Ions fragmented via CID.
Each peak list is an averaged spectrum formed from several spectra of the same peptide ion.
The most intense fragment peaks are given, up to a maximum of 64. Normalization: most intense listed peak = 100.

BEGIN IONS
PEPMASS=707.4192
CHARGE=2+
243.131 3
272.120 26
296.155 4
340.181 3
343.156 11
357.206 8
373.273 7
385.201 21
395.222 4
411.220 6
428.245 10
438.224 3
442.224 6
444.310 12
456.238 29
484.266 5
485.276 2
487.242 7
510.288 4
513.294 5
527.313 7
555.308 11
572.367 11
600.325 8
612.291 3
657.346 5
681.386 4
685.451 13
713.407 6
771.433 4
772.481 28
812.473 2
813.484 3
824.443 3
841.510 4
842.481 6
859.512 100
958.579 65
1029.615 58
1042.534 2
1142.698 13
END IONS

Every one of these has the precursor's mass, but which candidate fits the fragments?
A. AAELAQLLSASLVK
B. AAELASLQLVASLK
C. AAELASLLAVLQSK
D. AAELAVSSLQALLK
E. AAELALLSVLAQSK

It is D, AAELAVSSLQALLK. Ion types: b and y; matched: 6 for A, 6 for B, 6 for C, 13 for D and 6 for E.

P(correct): 99%
Peaks accounted for:
m/z 859.512: y8
m/z 958.579: y9
m/z 1029.615: y10
m/z 456.238: b5
m/z 772.481: y7
m/z 272.120: b3
m/z 385.201: b4
m/z 685.451: y6
m/z 1142.698: y11
m/z 444.310: y4
m/z 555.308: b6
m/z 572.367: y5
m/z 428.245: a5
m/z 357.206: a4
m/z 373.273: y3
m/z 527.313: a6
m/z 841.510: y8-H2O
m/z 243.131: internal-EL
m/z 438.224: b5-H2O
m/z 824.443: b9-H2O